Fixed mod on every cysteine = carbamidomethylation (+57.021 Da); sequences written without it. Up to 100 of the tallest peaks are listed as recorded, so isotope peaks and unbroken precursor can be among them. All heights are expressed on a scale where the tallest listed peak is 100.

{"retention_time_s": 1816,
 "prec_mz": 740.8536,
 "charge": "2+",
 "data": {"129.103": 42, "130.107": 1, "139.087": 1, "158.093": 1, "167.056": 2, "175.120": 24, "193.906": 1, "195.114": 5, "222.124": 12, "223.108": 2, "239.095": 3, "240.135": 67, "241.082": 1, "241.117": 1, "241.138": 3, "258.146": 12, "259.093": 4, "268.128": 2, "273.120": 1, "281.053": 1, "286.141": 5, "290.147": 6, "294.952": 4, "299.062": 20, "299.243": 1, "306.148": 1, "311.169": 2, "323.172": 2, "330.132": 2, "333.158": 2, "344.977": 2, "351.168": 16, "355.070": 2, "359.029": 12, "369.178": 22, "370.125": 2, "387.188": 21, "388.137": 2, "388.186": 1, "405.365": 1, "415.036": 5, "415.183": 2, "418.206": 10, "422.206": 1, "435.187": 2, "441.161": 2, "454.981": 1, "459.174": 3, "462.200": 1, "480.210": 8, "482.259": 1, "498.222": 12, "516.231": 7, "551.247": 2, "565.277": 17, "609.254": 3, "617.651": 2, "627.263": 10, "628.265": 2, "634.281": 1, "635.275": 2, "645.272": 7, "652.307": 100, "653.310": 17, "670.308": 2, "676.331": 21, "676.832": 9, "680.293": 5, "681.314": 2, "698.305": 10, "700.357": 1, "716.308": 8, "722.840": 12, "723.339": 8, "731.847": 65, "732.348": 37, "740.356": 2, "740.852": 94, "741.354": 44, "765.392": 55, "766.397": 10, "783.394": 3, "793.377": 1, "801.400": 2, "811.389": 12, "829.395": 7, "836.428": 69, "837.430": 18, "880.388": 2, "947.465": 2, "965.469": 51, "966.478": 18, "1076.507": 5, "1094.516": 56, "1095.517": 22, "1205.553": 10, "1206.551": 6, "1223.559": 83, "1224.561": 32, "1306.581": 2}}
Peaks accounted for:
158.093 → y1-NH3
175.120 → y1
240.135 → b2-H2O
241.082 → EQ[Deamidated]-H2O internal
241.117 → b2-NH3
241.138 → b2-H2O isotope
258.146 → b2
259.093 → EQ[Deamidated] internal
273.120 → y2-NH3
290.147 → y2
330.132 → Q[Deamidated]EA internal
369.178 → b3-H2O
370.125 → EQ[Deamidated]E-H2O internal
387.188 → b3
388.137 → EQ[Deamidated]E internal
418.206 → y3
459.174 → EQ[Deamidated]EA internal
498.222 → b4-H2O
516.231 → b4
565.277 → y4
627.263 → b5-H2O
628.265 → b5-H2O isotope
635.275 → y5-NH3
645.272 → b5
652.307 → y5
653.310 → y5 isotope
676.331 → y11++
676.832 → y11++ isotope
698.305 → b6-H2O
716.308 → b6
731.847 → prec-H2O++
732.348 → prec-H2O++ isotope
740.852 → prec++
741.354 → prec++ isotope
765.392 → y6
766.397 → y6 isotope
801.400 → a7
811.389 → b7-H2O
829.395 → b7
836.428 → y7
837.430 → y7 isotope
947.465 → y8-H2O
965.469 → y8
966.478 → y8 isotope
1076.507 → y9-H2O
1094.516 → y9
1095.517 → y9 isotope
1205.553 → y10-H2O
1206.551 → y10-H2O isotope
1223.559 → y10
1224.561 → y10 isotope
1306.581 → b11
Putative peptide: EKEQ[Deamidated]EAISFQDR (prob. 99%)
Modified residues: deamidation on Q4
Chemical formula: C62H97N17O25
Calculated monoisotopic mass: 1479.6842 Da
Backbone bonds with an ion: 11 of 11
Protein's organism: Homo sapiens
Order taken from the database: none

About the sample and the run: The sample under study is from Homo sapiens. The proteins had been digested by trypsin. How were the ions fragmented? By HCD.